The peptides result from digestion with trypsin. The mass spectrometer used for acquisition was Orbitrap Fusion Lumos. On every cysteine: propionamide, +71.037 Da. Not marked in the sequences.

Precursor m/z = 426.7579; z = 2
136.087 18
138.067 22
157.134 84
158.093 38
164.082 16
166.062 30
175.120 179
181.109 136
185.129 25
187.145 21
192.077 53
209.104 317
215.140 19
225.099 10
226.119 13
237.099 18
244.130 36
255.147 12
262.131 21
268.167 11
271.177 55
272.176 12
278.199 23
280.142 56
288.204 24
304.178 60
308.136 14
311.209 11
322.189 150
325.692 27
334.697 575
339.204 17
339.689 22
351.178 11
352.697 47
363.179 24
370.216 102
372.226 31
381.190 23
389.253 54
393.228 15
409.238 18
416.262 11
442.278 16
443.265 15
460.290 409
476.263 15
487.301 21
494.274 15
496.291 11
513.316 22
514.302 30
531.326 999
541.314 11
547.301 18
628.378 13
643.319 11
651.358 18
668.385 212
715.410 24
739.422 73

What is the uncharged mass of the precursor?
The value is 851.501 Da, the product of (m/z − 1.00728) and 2.

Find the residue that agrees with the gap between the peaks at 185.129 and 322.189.
Gap 137.060: histidine (H), residue mass 137.059.

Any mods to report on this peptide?
No modification to report.

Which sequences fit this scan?
LAHAATIR
Confidence: almost certain
Alternatives: none

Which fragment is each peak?
157.134 [a2], 158.093 [y1-NH3], 175.120 [y1], 181.109 [internal AH-CO], 185.129 [b2], 187.145 [internal TI-CO], 209.104 [internal AH], 215.140 [internal TI], 226.119 [internal AAT-H2O], 244.130 [internal AAT], 271.177 [y2-NH3], 280.142 [internal AHA], 288.204 [y2], 304.178 [b3-H2O], 322.189 [b3], 325.692 [y6-H2O++], 334.697 [y6++], 351.178 [internal AHAA], 370.216 [y7++], 372.226 [y3-NH3], 381.190 [internal HAAT], 389.253 [y3], 393.228 [b4], 442.278 [y4-H2O], 443.265 [y4-NH3], 460.290 [y4], 513.316 [y5-H2O], 514.302 [y5-NH3], 531.326 [y5], 547.301 [b6-H2O], 651.358 [y6-NH3], 668.385 [y6], 739.422 [y7]

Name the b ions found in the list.
b2, b3 and b4.

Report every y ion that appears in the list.
y1, y2, y3, y4, y5, y6 and y7.